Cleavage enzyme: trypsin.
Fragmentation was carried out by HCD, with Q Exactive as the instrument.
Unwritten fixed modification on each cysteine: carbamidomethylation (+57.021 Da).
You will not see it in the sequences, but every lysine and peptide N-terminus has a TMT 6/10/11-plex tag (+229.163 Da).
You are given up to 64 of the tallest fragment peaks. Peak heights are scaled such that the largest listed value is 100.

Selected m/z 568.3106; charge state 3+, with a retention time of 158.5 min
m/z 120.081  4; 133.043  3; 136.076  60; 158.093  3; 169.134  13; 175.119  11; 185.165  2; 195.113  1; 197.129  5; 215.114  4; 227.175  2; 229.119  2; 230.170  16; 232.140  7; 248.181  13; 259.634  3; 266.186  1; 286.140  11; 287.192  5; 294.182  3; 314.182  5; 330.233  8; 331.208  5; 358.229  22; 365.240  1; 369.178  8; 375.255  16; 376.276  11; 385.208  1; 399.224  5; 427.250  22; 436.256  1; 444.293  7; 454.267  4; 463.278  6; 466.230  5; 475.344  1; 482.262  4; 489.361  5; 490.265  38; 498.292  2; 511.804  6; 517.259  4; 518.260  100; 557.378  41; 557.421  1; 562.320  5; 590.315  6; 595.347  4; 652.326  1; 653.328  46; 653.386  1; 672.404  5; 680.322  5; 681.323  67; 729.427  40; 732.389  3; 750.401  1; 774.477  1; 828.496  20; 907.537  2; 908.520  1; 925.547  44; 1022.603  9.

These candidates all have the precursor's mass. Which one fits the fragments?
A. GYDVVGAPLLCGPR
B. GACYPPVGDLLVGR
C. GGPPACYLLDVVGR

Result: B, GACYPPVGDLLVGR. Matched b and y ion counts: 2 for A, 16 for B and 4 for C.

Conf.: 99%
Fragment matches: {"133.043": "imm C(cam)", "136.076": "imm Y", "158.093": "y1-NH3", "169.134": "int. PV-CO", "175.119": "y1", "195.113": "int. PP", "197.129": "int. PV", "215.114": "y2-NH3", "227.175": "int. LL", "229.119": "int. DL", "230.170": "whole tag", "232.140": "y2", "286.140": "int. GDL", "287.192": "b1", "294.182": "int. PPV", "314.182": "y3-NH3", "330.233": "a2", "331.208": "y3", "358.229": "b2", "369.178": "int. PVGD", "385.208": "int. VGDL", "399.224": "int. GDLL", "444.293": "y4", "463.278": "y9^2+", "466.230": "int. PPVGD", "482.262": "int. PVGDL", "490.265": "a3", "511.804": "y10^2+", "518.260": "b3", "557.378": "y5", "595.347": "int. PVGDLL", "653.328": "a4", "672.404": "y6", "681.323": "b4", "729.427": "y7", "828.496": "y8", "907.537": "y9-H2O", "908.520": "y9-NH3", "925.547": "y9", "1022.603": "y10"}